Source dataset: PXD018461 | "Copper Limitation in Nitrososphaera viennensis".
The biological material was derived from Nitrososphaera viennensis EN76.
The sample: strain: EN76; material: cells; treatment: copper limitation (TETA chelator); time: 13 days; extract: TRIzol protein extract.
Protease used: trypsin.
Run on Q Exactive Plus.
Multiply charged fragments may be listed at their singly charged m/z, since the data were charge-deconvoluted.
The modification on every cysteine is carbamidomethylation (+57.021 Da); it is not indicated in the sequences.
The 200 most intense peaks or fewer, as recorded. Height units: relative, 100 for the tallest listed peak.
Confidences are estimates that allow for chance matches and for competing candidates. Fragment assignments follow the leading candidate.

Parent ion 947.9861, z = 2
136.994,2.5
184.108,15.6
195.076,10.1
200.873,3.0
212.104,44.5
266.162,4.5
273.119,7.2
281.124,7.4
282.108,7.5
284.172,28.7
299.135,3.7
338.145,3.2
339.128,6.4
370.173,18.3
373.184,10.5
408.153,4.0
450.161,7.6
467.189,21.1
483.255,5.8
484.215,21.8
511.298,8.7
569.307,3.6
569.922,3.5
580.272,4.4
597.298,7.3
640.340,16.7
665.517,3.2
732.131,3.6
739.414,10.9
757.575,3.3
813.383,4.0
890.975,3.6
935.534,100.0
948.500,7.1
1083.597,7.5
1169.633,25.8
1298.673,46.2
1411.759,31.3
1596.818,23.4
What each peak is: 284.17 -> y(2) +HK, 511.30 -> y(4) +NI, 640.34 -> y(5) +E, 739.41 -> y(6) +V, 935.53 -> y(8) +PV, 1169.63 -> y(10) +SF, 1298.67 -> y(11) +E, 1411.76 -> y(12) +I, 1596.82 -> y(14) +GQ, 890.98 -> y(16)^2+ +PS, 212.10 -> b(2) +NP, 299.14 -> b(3) +S, 484.22 -> b(5) +GQ, 597.30 -> b(6) +I, 813.38 -> b(8) +ES, 266.16 -> y(2)-18, 195.08 -> b(2)-17, 281.12 -> b(3)-18, 282.11 -> b(3)-17, 338.15 -> b(4)-18, 339.13 -> b(4)-17, 467.19 -> b(5)-17, 580.27 -> b(6)-17, 184.11 -> a(2), 569.31 -> a(6), 273.12 -> int(SGQ), 370.17 -> int(PSGQ), 483.26 -> int(PSGQI)
First choice: NPSGQIESFPVVENIHK
Confidence: 0.99
Elemental formula: C84H131N23O27
Monoisotopic mass: 1893.9585 Da
Bonds covered: 12 of 16
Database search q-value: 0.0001
Protein match: N5-carboxyaminoimidazole ribonucleotide synthase (purK, A0A060HMB6)
Order not fixed by the main ion series: G4-Q5, P10-V11, N14-I15, H16-K17